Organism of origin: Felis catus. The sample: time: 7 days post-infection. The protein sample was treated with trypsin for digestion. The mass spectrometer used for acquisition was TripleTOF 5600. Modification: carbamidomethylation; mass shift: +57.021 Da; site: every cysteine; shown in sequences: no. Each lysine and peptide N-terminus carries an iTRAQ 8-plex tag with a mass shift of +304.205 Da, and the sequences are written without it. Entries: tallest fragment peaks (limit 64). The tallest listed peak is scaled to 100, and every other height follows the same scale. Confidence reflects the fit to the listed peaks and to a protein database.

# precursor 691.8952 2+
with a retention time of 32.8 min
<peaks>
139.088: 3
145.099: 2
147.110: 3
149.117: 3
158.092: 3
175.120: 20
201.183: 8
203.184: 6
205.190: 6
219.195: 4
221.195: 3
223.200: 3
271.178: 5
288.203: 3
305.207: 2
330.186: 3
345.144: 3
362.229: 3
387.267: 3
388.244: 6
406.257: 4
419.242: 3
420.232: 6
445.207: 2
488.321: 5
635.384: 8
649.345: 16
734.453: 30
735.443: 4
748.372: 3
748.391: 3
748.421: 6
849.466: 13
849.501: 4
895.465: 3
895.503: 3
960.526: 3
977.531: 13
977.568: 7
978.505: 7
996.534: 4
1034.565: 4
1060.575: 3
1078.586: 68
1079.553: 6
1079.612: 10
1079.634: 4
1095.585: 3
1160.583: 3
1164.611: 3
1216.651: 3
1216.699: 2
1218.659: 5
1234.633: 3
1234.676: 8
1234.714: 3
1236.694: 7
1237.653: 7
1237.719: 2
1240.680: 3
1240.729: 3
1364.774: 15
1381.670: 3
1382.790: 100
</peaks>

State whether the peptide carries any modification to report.
None.

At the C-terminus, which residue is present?
Arginine, written R.

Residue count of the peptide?
The peptide has 9 residues.

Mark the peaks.
175.12 = y1; 288.20 = y2; 387.27 = y3; 488.32 = y4; 635.38 = y5; 734.45 = y6; 849.47 = y7; 977.53 = y8; 406.26 = b1; 649.35 = b3; 748.42 = b4; 996.53 = b6; 1095.59 = b7; 158.09 = y1-NH3; 271.18 = y2-NH3; 960.53 = y8-NH3; 978.51 = b6-H2O; 1078.59 = b7-NH3; 1382.79 = prec

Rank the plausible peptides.
1. TQDVFTVIR - very strong

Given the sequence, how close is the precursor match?
theoretical_mz=691.9009; error=-8.2 ppm.

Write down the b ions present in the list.
b1, b3, b4, b6 and b7.

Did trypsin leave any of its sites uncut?
There are none.

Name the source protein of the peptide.
Aminopeptidase (ENPEP, A0ABI7YXB6), residues 842 to 850.